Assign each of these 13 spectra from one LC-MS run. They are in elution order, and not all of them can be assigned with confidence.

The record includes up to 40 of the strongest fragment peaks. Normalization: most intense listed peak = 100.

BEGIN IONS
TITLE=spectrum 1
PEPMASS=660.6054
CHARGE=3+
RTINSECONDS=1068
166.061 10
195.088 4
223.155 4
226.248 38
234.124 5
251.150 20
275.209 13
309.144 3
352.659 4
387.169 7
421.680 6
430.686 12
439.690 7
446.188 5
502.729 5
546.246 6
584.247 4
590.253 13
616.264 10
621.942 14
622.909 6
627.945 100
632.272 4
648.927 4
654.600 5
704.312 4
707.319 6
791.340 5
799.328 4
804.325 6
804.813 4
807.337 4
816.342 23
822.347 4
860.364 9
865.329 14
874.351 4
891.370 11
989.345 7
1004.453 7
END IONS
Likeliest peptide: IHGHGDSSSLS(+79.97)DSDDDKK
Reliability: 0.98
Molecular formula: C75H119N24O37P
Mass error: +1.9 ppm
Explained intensity: 69%
Residues whose order the peaks leave open: G3-D6, S13-D16
Fragment ions: {"HG internal": 195.088, "a2": 223.155, "b2": 251.150, "y2": 275.209, "b6²⁺": 309.144, "b7²⁺": 352.659, "b8-H2O²⁺": 387.169, "b9-H2O²⁺": 430.686, "b9²⁺": 439.690, "y8-H3PO4²⁺": 446.188, "y9-H3PO4²⁺": 502.729, "y10-H3PO4²⁺": 546.246, "y17³⁺": 622.909, "precursor-H3PO4³⁺": 627.945, "precursor-H2O³⁺": 654.600, "b7": 704.312, "y6": 707.319, "b8": 791.340, "y16-H3PO4²⁺": 816.342, "y7": 822.347, "b9-H2O": 860.364, "y16²⁺": 865.329, "y8-H3PO4": 891.370, "y8": 989.345, "y9-H3PO4": 1004.453}

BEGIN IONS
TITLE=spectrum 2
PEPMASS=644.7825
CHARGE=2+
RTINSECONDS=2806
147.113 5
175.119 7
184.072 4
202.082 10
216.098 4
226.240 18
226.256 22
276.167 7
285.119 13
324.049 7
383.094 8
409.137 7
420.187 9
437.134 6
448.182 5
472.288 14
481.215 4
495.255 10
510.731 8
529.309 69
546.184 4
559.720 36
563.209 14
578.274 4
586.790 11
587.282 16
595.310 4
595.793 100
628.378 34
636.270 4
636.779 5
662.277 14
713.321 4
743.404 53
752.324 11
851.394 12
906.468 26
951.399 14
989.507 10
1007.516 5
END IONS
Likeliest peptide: S(+79.97)NTYDVGPVTR
Reliability: 0.55
Other contenders: SNT(+79.97)YDVGPVTR, probability 0.45
The peaks do not settle the modification site.
Fragment ions (first sequence): {"y1": 175.119, "b2-H3PO4": 184.072, "NT internal": 216.098, "y2": 276.167, "b3-H3PO4": 285.119, "b3": 383.094, "b4-H3PO4": 448.182, "y4": 472.288, "y9-H2O²⁺": 495.255, "y5": 529.309, "b5-H3PO4": 563.209, "precursor-H3PO4²⁺": 595.793, "y6": 628.378, "precursor-NH3²⁺": 636.270, "b6-H3PO4": 662.277, "y7": 743.404, "y8": 906.468, "y9-H2O": 989.507, "y9": 1007.516}

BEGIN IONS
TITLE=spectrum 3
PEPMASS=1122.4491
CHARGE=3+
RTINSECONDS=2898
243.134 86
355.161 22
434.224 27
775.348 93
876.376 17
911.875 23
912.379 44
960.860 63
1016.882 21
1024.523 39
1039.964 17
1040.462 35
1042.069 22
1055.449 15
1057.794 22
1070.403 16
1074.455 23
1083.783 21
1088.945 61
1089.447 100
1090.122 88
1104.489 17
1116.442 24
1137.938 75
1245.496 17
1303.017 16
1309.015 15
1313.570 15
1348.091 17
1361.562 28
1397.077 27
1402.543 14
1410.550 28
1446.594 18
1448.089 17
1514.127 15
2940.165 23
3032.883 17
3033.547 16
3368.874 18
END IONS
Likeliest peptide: LEMTASQDSQPEQPKS(+79.97)EAEES(+79.97)QPEDSEAK
Reliability: 0.90
Molecular formula: C129H207N35O64P2S
Mass error: +1.2 ppm
Explained intensity: 58%
Residues whose order the peaks leave open: L1-E2, M3-A5, S6-D8, S9-Q10, P11-Q13, P14-E20, S21-Q22, P23-D25, S26-K29
Fragment ions: {"b2": 243.134, "QPE internal": 355.161, "y4": 434.224, "y7": 775.348, "b8": 876.376, "y16-H3PO4²⁺": 911.875, "y16-H3PO4²⁺+i": 912.379, "y16²⁺": 960.860, "y9": 1070.403, "y19-H3PO4²⁺": 1088.945, "y19-H3PO4²⁺+i": 1089.447, "precursor-H2O³⁺": 1116.442, "y19²⁺": 1137.938, "y24-H3PO4²⁺": 1361.562, "y25-H3PO4²⁺": 1397.077, "y24²⁺": 1410.550}

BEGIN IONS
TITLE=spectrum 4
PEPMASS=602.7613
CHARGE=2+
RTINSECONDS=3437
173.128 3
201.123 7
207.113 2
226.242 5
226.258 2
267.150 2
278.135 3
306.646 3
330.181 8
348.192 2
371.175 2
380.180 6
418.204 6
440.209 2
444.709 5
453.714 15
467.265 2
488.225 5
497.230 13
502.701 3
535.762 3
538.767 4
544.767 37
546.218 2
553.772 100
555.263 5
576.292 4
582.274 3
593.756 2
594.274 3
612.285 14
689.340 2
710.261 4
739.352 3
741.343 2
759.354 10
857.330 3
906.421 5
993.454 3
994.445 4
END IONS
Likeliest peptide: LSFFGHS(+79.97)SSR
Reliability: 0.40
Other contenders: LSFFGHSS(+79.97)SR, probability 0.30; LSFFGHSSS(+79.97)R, probability 0.25
The peaks do not settle the modification site.
Source protein: BTB/POZ domain-containing protein At5g48800 (At5g48800, Q9FKB6)
Taxon: Arabidopsis thaliana
Fragment ions (first sequence): {"a2": 173.128, "b2": 201.123, "y5-H3PO4²⁺": 278.135, "y6-H3PO4²⁺": 306.646, "b3-H2O": 330.181, "b3": 348.192, "y7-H3PO4²⁺": 380.180, "y4-H3PO4": 418.204, "y8-H3PO4²⁺": 453.714, "y9-H3PO4²⁺": 497.230, "y8²⁺": 502.701, "y9²⁺": 546.218, "precursor-H3PO4²⁺": 553.772, "y5-H3PO4": 555.263, "precursor-H2O²⁺": 593.756, "y6-H3PO4": 612.285, "b6": 689.340, "y6": 710.261, "y7-H3PO4": 759.354, "y7": 857.330, "y8-H3PO4": 906.421, "y9-H3PO4": 993.454}

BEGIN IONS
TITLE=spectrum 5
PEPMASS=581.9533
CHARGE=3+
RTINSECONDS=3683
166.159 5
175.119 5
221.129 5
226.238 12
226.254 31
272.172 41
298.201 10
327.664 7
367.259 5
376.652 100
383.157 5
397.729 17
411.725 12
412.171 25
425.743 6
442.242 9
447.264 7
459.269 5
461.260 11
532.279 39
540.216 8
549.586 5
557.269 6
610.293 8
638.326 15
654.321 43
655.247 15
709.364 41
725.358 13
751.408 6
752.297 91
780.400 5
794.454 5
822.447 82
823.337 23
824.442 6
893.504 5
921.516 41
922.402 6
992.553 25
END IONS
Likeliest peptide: AASTHGIALVAPDTS(+79.97)PR
Reliability: 0.95
Other contenders: AASTHGIALVAPDT(+79.97)SPR, probability 0.05
The peaks do not settle the modification site.
Molecular formula: C71H119N22O27P
Mass error: +1.6 ppm
Explained intensity: 77%
Residues whose order the peaks leave open: A1-I7, T14-S15
Fragment ions (first sequence): {"y1": 175.119, "y2": 272.172, "y6-H3PO4²⁺": 327.664, "y6²⁺": 376.652, "b9²⁺": 411.725, "y7²⁺": 412.171, "y4-H3PO4": 442.242, "b10²⁺": 461.260, "y4": 540.216, "y5-H3PO4": 557.269, "b7": 638.326, "y6-H3PO4": 654.321, "y5": 655.247, "b8": 709.364, "y7-H3PO4": 725.358, "y6": 752.297, "a9": 794.454, "b9": 822.447, "y7": 823.337, "b10": 921.516, "y8": 922.402, "b11": 992.553}

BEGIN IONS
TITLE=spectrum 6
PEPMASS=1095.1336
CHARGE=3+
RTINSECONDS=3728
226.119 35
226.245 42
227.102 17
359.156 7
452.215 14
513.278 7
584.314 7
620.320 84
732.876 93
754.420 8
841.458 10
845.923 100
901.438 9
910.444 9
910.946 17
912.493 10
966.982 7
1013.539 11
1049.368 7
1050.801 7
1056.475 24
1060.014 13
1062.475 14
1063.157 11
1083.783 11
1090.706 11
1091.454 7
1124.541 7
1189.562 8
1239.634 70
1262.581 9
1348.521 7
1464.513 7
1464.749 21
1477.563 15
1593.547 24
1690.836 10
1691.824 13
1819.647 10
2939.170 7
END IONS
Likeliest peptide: S(+79.97)STTSSEM(+15.99)EEGELEPEPQPETASGLAHQTK
Reliability: 0.35
Other contenders: SSTTS(+79.97)SEM(+15.99)EEGELEPEPQPETASGLAHQTK, probability 0.20; SS(+79.97)TTSSEM(+15.99)EEGELEPEPQPETASGLAHQTK, probability 0.15; SSTTSS(+79.97)EM(+15.99)EEGELEPEPQPETASGLAHQTK, probability 0.10
The peaks do not settle the modification site.
Fragment ions (first sequence): {"PQ internal": 226.119, "EP internal": 227.102, "b4-H3PO4": 359.156, "PEPQ internal": 452.215, "y4": 513.278, "y5": 584.314, "y12²⁺": 620.320, "y14²⁺": 732.876, "y7": 754.420, "y8": 841.458, "y16²⁺": 845.923, "y17-H2O²⁺": 901.438, "y17²⁺": 910.444, "y17²⁺+i": 910.946, "y9": 912.493, "y18²⁺": 966.982, "y10": 1013.539, "y20²⁺": 1060.014, "precursor-H3PO4³⁺": 1062.475, "y21²⁺": 1124.541, "y12": 1239.634, "y23²⁺": 1262.581, "b13": 1464.513, "y14": 1464.749, "b14": 1593.547, "y16": 1690.836, "b16": 1819.647}

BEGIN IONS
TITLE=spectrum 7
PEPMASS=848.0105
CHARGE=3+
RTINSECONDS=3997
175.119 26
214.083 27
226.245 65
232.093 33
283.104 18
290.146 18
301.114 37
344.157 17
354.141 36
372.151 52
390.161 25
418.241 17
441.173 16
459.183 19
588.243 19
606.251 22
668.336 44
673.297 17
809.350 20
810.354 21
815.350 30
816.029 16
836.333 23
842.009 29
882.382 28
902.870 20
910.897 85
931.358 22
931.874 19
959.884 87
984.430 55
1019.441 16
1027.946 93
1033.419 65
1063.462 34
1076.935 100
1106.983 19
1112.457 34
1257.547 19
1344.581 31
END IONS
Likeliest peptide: SGSSASFGGSFQSGS(+79.97)SNFDSYKDR
Reliability: 0.70
Other contenders: SGSSASFGGSFQSGSS(+79.97)NFDSYKDR, probability 0.20; SGSSASFGGSFQS(+79.97)GSSNFDSYKDR, probability 0.05
The peaks do not settle the modification site.
Fragment ions (first sequence): {"y1": 175.119, "b3-H2O": 214.083, "b3": 232.093, "y2": 290.146, "b4-H2O": 301.114, "b5-H2O": 372.151, "b5": 390.161, "y3": 418.241, "b6-H2O": 459.183, "b7-H2O": 606.251, "y5": 668.336, "y14-H3PO4²⁺": 810.354, "precursor-H3PO4³⁺": 815.350, "precursor-H2O³⁺": 842.009, "y16-H3PO4²⁺": 882.382, "y15²⁺": 902.870, "y17-H3PO4²⁺": 910.897, "y17²⁺": 959.884, "y18-H3PO4²⁺": 984.430, "y19-H3PO4²⁺": 1027.946, "y18²⁺": 1033.419, "y20-H3PO4²⁺": 1063.462, "y19²⁺": 1076.935, "y21-H3PO4²⁺": 1106.983, "y20²⁺": 1112.457, "y11-H3PO4": 1257.547, "y12-H3PO4": 1344.581}

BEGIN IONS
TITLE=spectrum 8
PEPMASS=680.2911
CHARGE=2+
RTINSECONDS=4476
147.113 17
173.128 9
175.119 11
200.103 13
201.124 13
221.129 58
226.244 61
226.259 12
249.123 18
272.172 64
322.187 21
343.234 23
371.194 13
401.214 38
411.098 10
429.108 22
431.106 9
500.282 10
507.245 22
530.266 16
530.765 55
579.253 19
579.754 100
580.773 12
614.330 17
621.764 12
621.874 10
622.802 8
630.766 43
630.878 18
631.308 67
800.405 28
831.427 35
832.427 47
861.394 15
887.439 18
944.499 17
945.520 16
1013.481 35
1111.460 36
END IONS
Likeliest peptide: TFS(+79.97)GSWNVEPR
Reliability: 0.95
Molecular formula: C57H83N16O21P
Mass error: +1.5 ppm
Explained intensity: 42%
Residues whose order the peaks leave open: T1-F2, S3-G4
Fragment ions: {"y1": 175.119, "a2": 221.129, "b2": 249.123, "y2": 272.172, "y3": 401.214, "y4": 500.282, "y9-H3PO4²⁺": 507.245, "y10-H3PO4²⁺": 580.773, "y5": 614.330, "precursor-H3PO4²⁺": 631.308, "y6": 800.405, "b8-H3PO4": 861.394, "y7": 887.439, "y9-H3PO4": 1013.481, "y9": 1111.460}

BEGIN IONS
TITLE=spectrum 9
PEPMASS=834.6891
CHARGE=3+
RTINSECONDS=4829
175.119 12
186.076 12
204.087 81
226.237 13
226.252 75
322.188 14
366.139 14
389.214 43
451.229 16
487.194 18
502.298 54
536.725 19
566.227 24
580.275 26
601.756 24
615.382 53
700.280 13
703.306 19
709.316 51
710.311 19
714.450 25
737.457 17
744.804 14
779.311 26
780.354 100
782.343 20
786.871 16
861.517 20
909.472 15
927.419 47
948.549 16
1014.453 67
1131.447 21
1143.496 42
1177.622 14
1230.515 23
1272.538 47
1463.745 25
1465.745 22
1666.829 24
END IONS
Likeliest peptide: SAPLSHNS(+79.97)QEVEESFAEEEFR
Reliability: 0.40
Other contenders: SAPLS(+79.97)HNSQEVEESFAEEEFR, probability 0.30; S(+79.97)APLSHNSQEVEESFAEEEFR, probability 0.25
The peaks do not settle the modification site.
Fragment ions (first sequence): {"y1": 175.119, "y2": 322.188, "y3": 451.229, "b10²⁺": 566.227, "y4": 580.275, "y5": 709.316, "b13²⁺": 744.804, "b14-H2O²⁺": 779.311, "y6": 780.354, "y7": 927.419, "y8": 1014.453, "b10": 1131.447, "y9": 1143.496, "b11": 1230.515, "y10": 1272.538}

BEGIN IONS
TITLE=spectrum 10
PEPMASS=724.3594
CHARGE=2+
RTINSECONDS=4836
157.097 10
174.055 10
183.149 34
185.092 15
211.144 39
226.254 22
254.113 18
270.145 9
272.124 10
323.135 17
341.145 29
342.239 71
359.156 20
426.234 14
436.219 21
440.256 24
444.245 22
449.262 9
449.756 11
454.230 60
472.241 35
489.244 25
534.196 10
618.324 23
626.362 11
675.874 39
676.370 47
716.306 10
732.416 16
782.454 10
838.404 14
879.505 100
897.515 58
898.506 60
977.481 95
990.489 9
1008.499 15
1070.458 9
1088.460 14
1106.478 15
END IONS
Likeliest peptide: S(+79.97)KSYAVTTSTPIL
Reliability: 0.60
Other contenders: SKS(+79.97)YAVTTSTPIL, probability 0.25
The peaks do not settle the modification site.
Source protein: (thale cress) hypothetical protein (At1g10140, A0A178WBF3)
Taxon: Arabidopsis thaliana
Fragment ions (first sequence): {"y3": 342.239, "b9-H3PO4²⁺": 454.230, "b6-H3PO4": 618.324, "b6": 716.306, "y7": 732.416, "b10-H3PO4": 1008.499, "b10-H2O": 1088.460, "b10": 1106.478}

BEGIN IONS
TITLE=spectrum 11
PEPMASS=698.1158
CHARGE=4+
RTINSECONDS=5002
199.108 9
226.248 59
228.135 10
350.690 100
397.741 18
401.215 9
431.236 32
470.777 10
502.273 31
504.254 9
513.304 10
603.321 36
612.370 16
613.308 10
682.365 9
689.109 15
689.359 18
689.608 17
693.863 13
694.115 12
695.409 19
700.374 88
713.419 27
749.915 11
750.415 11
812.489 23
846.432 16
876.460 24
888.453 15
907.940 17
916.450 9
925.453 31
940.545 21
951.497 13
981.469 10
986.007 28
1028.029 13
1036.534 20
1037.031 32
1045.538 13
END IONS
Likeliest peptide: KSPTVVTVQPSS(+79.97)PRFPISTPTAGAQR
Reliability: 0.80
Other contenders: KSPTVVTVQPS(+79.97)SPRFPISTPTAGAQR, probability 0.15
The peaks do not settle the modification site.
Fragment ions (first sequence): {"b2-NH3": 199.108, "VQ internal": 228.135, "y7²⁺": 350.690, "b8-H2O²⁺": 397.741, "y8²⁺": 401.215, "y4": 431.236, "b9²⁺": 470.777, "y5": 502.273, "b5": 513.304, "y6": 603.321, "b6": 612.370, "y7-H2O": 682.365, "precursor-NH3⁴⁺": 693.863, "precursor-NH3⁴⁺+i": 694.115, "b7-H2O": 695.409, "y7": 700.374, "b7": 713.419, "y14²⁺": 749.915, "y14²⁺+i": 750.415, "b8": 812.489, "b15²⁺": 846.432, "y17-H3PO4²⁺": 876.460, "y9": 888.453, "y17-H2O²⁺": 916.450, "y17²⁺": 925.453, "b9": 940.545, "b17²⁺": 951.497, "b18-H2O²⁺": 986.007, "b19-H2O²⁺": 1036.534, "b19-NH3²⁺": 1037.031, "b19²⁺": 1045.538}

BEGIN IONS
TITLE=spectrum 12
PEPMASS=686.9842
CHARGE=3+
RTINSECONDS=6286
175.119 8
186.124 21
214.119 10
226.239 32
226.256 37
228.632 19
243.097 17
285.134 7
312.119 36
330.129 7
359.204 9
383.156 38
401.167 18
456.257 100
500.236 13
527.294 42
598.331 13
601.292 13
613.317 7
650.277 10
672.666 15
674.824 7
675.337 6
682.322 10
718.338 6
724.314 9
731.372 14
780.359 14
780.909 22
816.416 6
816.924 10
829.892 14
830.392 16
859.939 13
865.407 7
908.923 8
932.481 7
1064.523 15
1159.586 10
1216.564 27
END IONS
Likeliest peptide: (+42.01)-AESAVLFHSYS(+79.97)FAAPPSR
Reliability: 0.60
Other contenders: (+42.01)-AESAVLFHS(+79.97)YSFAAPPSR, probability 0.40
The peaks do not settle the modification site.
Fragment ions (first sequence): {"y1": 175.119, "y4²⁺": 228.632, "b2": 243.097, "FH internal": 285.134, "b3-H2O": 312.119, "b3": 330.129, "y3": 359.204, "b4-H2O": 383.156, "b4": 401.167, "y4": 456.257, "b5": 500.236, "y5": 527.294, "y6": 598.331, "y11-H3PO4²⁺": 601.292, "b6": 613.317, "y11²⁺": 650.277, "y12-H3PO4²⁺": 674.824, "b12-H3PO4²⁺": 682.322, "y13-H3PO4²⁺": 731.372, "y13²⁺": 780.359, "y14-H3PO4²⁺": 780.909, "y15-H3PO4²⁺": 816.416, "y15-H3PO4²⁺+i": 816.924, "y14²⁺": 829.892, "y14²⁺+i": 830.392, "y16-H3PO4²⁺": 859.939, "y15²⁺": 865.407, "y16²⁺": 908.923, "y10-H3PO4": 1064.523, "b11-H3PO4": 1216.564}

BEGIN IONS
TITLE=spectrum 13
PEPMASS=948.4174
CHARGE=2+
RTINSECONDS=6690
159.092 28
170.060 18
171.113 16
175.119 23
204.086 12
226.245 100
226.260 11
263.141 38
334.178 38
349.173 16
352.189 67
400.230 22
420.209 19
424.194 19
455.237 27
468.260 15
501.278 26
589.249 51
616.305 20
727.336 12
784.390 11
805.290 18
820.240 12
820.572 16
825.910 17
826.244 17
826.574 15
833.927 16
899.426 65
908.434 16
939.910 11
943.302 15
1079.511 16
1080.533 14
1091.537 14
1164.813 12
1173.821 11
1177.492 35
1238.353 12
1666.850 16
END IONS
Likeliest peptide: (-17.03)-QRSS(+79.97)PADFFTYLASDK
Reliability: 0.75
Other contenders: (-17.03)-QRS(+79.97)SPADFFTYLASDK, probability 0.15
The peaks do not settle the modification site.
Fragment ions (first sequence): {"y3": 349.173, "y4": 420.209, "b4-H3PO4": 424.194, "b7": 805.290, "precursor-H3PO4²⁺": 899.426, "precursor-NH3²⁺": 939.910, "y9": 1091.537}

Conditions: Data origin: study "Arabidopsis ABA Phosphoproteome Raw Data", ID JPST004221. The sample was sourced from Arabidopsis thaliana. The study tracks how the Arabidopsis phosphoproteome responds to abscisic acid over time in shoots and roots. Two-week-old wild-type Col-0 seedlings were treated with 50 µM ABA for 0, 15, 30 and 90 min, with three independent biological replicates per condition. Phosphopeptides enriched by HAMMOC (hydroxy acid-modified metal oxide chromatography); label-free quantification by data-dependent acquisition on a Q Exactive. Experimental condition: strain: Col-0; genotype: wild type; material: root; treatment: abscisic acid (ABA); dose: 50 µM; time: 0 min; extract: phosphopeptide enrichment (HAMMOC). Digestion was done with trypsin. For these measurements the instrument was Q Exactive and fragmentation was done by HCD.